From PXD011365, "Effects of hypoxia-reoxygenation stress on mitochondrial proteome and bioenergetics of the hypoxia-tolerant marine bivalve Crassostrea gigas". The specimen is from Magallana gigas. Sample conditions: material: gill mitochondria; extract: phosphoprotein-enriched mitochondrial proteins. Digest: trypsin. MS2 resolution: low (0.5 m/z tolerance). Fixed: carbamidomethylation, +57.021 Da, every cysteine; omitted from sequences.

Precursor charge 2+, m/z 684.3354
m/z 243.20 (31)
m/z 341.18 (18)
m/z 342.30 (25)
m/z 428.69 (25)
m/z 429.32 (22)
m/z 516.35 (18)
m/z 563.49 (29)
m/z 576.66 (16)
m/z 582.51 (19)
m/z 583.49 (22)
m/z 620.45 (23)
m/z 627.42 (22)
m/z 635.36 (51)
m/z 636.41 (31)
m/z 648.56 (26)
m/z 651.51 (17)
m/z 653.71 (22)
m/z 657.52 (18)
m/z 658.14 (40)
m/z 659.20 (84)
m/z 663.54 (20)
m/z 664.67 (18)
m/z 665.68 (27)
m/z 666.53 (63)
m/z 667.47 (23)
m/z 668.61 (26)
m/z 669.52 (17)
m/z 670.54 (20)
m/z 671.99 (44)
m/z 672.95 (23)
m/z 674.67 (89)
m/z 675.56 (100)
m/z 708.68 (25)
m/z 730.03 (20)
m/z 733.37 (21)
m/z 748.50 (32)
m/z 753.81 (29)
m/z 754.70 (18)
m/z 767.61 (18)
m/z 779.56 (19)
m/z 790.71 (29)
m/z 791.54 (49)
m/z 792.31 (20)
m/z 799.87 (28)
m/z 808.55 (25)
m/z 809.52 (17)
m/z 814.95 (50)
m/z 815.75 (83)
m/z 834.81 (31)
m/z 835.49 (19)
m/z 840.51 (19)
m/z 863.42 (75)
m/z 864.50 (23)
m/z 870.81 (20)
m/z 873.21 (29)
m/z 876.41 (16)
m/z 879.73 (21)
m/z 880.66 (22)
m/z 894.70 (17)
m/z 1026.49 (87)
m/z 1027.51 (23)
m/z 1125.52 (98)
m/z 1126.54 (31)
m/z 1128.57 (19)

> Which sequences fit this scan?
* IEVYDLDNATSK	99%

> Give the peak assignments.
675.56 (precursor-H2O^2) | 1125.52 (y10) | 1026.49 (y9) | 863.42 (y8) | 635.36 (y6) | 748.50 (y7) | 243.20 (b2) | 1126.54 (y10+i) | 563.49 (y10^2) | 342.30 (b3) | 864.50 (y8+i) | 620.45 (b5) | 1027.51 (y9+i) | 733.37 (b6)